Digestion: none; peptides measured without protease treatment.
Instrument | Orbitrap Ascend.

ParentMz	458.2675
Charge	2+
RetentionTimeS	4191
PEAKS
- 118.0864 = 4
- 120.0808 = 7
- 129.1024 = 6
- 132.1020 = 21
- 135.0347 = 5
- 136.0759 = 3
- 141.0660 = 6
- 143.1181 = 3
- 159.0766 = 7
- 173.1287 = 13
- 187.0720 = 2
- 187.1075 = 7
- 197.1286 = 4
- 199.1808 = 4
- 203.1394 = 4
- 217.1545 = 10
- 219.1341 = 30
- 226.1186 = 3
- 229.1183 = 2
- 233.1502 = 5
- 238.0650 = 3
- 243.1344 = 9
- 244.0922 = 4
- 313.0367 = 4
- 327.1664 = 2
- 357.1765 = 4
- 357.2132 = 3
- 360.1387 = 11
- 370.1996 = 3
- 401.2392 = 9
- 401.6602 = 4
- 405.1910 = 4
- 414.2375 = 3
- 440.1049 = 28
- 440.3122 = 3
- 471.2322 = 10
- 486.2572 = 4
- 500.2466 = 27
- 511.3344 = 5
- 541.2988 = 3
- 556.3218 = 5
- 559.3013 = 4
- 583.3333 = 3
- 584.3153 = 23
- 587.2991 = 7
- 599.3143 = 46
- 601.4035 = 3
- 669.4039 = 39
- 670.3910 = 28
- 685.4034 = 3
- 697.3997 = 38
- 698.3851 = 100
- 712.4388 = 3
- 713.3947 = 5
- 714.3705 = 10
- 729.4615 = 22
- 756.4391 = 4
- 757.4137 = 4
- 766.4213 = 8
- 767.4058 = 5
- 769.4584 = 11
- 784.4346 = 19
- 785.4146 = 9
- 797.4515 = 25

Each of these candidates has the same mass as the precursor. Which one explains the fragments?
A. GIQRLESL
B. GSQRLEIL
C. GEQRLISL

C: GEQRLISL. b and y ions matched to peaks: 4 for A, 2 for B and 9 for C.

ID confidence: 99%
Matched peaks: 132.1020: y1, 159.0766: a2, 187.0720: b2, 219.1341: y2, 471.2322: b4, 511.3344: int QRLI, 556.3218: a5, 584.3153: b5, 601.4035: y5, 669.4039: a6, 697.3997: b6, 712.4388: y6-NH3, 729.4615: y6, 756.4391: a7, 766.4213: b7-H2O, 767.4058: b7-NH3, 784.4346: b7